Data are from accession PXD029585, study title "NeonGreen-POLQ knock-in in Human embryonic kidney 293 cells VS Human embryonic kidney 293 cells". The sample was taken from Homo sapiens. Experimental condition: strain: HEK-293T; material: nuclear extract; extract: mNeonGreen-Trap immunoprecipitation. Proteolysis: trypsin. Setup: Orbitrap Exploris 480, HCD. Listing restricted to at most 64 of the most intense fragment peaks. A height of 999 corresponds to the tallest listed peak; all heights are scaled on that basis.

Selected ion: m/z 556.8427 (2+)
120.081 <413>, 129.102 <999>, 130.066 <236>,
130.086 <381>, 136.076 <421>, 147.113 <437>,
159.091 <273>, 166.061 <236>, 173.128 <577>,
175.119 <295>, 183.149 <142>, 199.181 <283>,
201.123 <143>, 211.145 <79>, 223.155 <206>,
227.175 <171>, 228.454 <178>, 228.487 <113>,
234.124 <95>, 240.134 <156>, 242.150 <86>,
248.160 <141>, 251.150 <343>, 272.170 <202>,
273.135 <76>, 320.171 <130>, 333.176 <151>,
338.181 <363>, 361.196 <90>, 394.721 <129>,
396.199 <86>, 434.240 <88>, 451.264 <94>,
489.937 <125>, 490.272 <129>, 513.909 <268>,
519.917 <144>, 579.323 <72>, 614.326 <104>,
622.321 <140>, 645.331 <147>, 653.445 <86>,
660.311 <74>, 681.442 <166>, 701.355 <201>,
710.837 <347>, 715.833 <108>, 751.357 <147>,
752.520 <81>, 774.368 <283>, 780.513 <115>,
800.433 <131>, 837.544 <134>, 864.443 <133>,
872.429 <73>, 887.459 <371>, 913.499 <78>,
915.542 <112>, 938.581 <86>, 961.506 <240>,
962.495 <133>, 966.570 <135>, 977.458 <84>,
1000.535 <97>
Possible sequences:
#1 ALRLNLVGEK (90%)
PTMs: none; Chemical formula: C49H89N15O14; Calculated mass: 1111.6713 Da; Share of listed intensity explained: 22%; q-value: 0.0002; Taxon: Homo sapiens; Residues the ladder does not order: A1-L6
Annotation: y1 at 147.113; y3 at 333.176; b6 at 681.442; b7 at 780.513; b8 at 837.544; b9 at 966.570; y1-H2O at 129.102; y1-NH3 at 130.086; a6 at 653.445; a7 at 752.520; a9 at 938.581
Likely also present: SLHLQKPLESTWTK, charge 3, m/z 556.64; its peaks: b2 at 201.123; y2 at 248.160; b3 at 338.181; y3 at 434.240; b4 at 451.264; b5 at 579.323; y5 at 622.321; y7 at 864.443